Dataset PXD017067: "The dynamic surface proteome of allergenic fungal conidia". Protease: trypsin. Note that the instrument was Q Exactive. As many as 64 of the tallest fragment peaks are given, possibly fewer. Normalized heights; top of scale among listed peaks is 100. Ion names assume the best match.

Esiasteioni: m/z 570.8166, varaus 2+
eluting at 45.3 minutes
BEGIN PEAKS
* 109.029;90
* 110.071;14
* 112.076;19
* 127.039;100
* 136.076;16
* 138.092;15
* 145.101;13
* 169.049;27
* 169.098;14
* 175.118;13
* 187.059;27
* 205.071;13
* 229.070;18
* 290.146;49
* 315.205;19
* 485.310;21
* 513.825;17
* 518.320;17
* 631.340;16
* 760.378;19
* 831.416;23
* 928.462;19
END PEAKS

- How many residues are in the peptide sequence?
  Length: 10 residues.

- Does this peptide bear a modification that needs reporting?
  Negative.

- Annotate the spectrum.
  175.118: y1; 290.146: y2; 631.340: y5; 760.378: y6; 831.416: y7; 928.462: y8

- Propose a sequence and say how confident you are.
  * VIPAELLDDR (prob. 0.99)

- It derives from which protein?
  S-adenosylmethionine synthase (AFUA_1G10630, Q4WT41, Aspergillus fumigatus), residues 222 to 231; number of other genes with the same peptide: 1.